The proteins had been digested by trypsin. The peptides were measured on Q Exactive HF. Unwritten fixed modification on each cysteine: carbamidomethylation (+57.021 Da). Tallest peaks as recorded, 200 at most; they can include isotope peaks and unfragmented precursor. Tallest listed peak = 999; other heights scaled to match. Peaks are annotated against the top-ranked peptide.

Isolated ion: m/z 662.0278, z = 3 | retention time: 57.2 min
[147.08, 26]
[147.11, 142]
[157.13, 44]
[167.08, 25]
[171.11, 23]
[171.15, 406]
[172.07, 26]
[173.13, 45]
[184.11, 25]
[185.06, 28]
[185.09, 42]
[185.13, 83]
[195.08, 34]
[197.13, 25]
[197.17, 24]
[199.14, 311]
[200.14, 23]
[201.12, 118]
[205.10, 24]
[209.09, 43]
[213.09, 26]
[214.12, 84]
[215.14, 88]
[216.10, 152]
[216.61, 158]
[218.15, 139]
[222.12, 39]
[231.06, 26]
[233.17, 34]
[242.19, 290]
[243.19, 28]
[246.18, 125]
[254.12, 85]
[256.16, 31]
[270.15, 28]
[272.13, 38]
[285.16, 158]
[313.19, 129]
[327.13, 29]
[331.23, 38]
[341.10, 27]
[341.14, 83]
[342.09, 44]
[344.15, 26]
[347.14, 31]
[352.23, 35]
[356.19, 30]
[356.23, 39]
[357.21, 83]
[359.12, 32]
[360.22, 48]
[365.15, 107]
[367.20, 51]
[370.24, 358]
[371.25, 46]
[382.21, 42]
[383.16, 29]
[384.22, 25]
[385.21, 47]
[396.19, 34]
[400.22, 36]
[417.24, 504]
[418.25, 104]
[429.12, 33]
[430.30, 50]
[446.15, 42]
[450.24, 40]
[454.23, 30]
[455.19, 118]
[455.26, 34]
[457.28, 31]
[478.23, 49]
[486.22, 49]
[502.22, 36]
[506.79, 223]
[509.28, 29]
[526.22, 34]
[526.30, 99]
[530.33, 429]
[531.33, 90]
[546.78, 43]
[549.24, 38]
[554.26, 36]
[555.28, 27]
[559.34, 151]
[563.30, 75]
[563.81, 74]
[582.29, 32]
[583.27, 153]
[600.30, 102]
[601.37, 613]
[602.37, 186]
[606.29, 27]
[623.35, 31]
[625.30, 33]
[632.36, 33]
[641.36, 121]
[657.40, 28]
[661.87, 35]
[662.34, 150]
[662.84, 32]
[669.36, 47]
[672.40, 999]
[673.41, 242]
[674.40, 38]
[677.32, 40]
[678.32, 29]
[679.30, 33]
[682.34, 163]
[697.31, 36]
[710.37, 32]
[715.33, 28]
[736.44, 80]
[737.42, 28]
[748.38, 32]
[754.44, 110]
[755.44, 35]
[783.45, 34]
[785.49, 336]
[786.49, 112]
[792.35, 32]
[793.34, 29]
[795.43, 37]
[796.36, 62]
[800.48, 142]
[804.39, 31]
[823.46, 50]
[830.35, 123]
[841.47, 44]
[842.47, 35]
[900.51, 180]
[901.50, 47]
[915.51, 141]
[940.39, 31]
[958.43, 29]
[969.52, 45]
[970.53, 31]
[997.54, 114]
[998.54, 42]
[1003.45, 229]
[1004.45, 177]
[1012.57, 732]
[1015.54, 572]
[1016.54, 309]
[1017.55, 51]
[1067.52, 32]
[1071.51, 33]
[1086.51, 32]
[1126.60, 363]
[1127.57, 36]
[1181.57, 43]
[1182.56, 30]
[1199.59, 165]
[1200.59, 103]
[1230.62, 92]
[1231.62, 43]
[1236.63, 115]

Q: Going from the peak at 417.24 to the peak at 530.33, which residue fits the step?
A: A residue mass of 113.08, that of leucine or isoleucine (L/I), matches the observed gap of 113.09.

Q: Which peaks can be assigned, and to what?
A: 147.11 [y1+] | 157.13 [IA-CO internal] | 167.08 [PS-H2O internal] | 171.11 [LG internal] | 172.07 [GN internal] | 173.13 [SL-CO internal] | 185.09 [PS internal] | 185.13 [IA internal] | 201.12 [SL internal] | 214.12 [NV internal] | 216.10 [SQ internal] | 231.06 [DD internal] | 242.19 [b2+] | 243.19 [b2+ isotope] | 246.18 [y2+] | 254.12 [PSS-H2O internal] | 256.16 [IAA internal] | 272.13 [PSS internal] | 285.16 [LGN internal] | 344.15 [DDI internal] | 352.23 [b3-H2O+] | 356.19 [ALGN internal] | 359.12 [QDD internal] | 360.22 [y3+] | 370.24 [b3+] | 371.25 [b3+ isotope] | 384.22 [LGNV internal] | 400.22 [y4-NH3+] | 417.24 [y4+] | 418.25 [y4+ isotope] | 446.15 [SQDD internal] | 530.33 [y5+] | 531.33 [y5+ isotope] | 563.30 [y11-H2O++] | 563.81 [y11-H2O++ isotope] | 600.30 [b11++] | 601.37 [y6+] | 602.37 [y6+ isotope] | 623.35 [b6-H2O+] | 641.36 [b6+] | 672.40 [y7+] | 673.41 [y7+ isotope] | 736.44 [b7-H2O+] | 737.42 [b7-NH3+] | 754.44 [b7+] | 755.44 [b7+ isotope] | 785.49 [y8+] | 786.49 [y8+ isotope] | 823.46 [b8-H2O+] | 841.47 [b8+] | 900.51 [y9+] | 969.52 [b9+] | 970.53 [b9+ isotope] | 997.54 [y10-H2O+] | 998.54 [y10-H2O+ isotope] | 1015.54 [y10+] | 1016.54 [y10+ isotope] | 1017.55 [y10+ 2nd isotope] | 1067.52 [b10-NH3+] | 1181.57 [b11-H2O+] | 1182.56 [b11-NH3+] | 1199.59 [b11+] | 1200.59 [b11+ isotope] | 1230.62 [y12+] | 1231.62 [y12+ isotope]

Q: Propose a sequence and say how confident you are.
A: LKQPSSLSQDDIAALGNVK
How sure: high, 99%
Likely co-fragmented peptide: VVNPDQIEVIAK, 2+, precursor 662.88. Ions: 199.14 [b2+] | 218.15 [y2+] | 313.19 [b3+] | 331.23 [y3+] | 430.30 [y4+] | 559.34 [y5+] | 915.51 [y8+] | 1012.57 [y9+]